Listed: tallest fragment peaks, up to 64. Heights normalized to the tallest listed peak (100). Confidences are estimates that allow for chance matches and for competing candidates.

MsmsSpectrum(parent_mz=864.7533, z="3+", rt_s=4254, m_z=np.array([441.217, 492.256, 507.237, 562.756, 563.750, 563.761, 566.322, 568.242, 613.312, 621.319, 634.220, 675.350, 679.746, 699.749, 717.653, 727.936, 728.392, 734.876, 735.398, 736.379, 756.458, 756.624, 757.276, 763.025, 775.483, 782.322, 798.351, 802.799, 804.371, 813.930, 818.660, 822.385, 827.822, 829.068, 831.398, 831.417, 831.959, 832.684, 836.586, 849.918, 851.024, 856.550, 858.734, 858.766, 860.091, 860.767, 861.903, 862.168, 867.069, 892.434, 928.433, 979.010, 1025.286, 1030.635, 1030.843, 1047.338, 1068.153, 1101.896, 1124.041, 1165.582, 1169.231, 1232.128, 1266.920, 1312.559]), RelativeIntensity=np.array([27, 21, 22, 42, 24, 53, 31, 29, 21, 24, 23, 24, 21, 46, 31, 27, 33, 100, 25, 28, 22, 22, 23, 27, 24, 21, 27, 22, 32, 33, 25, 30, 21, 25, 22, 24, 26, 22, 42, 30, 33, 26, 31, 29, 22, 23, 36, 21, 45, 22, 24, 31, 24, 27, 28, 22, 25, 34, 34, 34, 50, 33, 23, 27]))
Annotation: y10(2+) (562.76), y21(2+) (1124.04), b14(2+) (734.88), b13-H2O(2+) (675.35), parent-H2O(3+) (858.73)
Ranking:
1) TPFGAYGGLLKDFTPTDM[Oxidation]AEFAAR: toss-up, 60%
2) other: toss-up, 40%

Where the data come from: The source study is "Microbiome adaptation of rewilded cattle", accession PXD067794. The sample originates from Bos taurus. Recorded for this sample: material: feces; setting: rewilded free-ranging herd, forest and coastal foraging; extract: microbial cell protein, in-gel tryptic digest. Proteolysis was carried out with trypsin. MS/MS acquired on timsTOF Pro.